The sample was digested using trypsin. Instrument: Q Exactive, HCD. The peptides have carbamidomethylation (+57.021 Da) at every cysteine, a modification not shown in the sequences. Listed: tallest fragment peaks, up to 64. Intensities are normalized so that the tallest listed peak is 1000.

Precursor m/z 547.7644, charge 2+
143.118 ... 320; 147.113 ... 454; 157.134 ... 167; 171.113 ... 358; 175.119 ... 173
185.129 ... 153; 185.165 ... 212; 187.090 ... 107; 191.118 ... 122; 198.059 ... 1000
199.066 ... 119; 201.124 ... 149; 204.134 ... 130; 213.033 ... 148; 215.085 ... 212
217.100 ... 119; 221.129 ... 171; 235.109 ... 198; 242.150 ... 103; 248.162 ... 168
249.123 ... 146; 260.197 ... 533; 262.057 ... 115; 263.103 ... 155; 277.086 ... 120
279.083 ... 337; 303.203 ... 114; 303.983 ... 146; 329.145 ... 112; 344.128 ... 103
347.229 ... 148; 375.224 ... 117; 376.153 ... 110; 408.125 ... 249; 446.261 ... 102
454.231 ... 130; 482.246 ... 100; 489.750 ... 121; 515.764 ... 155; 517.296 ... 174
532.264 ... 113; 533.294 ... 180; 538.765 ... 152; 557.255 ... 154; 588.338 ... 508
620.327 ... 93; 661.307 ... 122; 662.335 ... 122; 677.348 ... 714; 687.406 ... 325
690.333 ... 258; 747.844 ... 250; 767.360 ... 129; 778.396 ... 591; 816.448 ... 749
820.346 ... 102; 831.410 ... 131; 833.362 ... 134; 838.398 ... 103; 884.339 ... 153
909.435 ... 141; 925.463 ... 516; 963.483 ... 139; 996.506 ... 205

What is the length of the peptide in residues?
Number of residues: 10.

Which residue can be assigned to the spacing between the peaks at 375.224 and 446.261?
The separation is 71.037, consistent with alanine (A) at residue mass 71.037.

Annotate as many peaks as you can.
y1 = 147.113, y2 = 260.197, y3 = 375.224, y4 = 446.261, y5 = 517.296, y6 = 588.338, y7 = 687.406, y8 = 816.448, y9 = 963.483, y9^2 = 482.246, b2 = 279.083, b3 = 408.125, b2-CH4SO = 215.085, b3-CH4SO = 344.128, p-CH4SO^2 = 515.764, p-H2O^2 = 538.765, int(VAA) = 242.150, int(AAAD) = 329.145, int(M(ox)EV) = 376.153

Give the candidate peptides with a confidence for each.
MM(ox)EVAAADIK
Reliability: 0.99
Alternatives: none

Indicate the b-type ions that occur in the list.
b2 and b3.

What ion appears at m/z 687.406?
The m/z 687.406 peak is y7, meaning the last 7 residues (VAAADIK), charge 1+.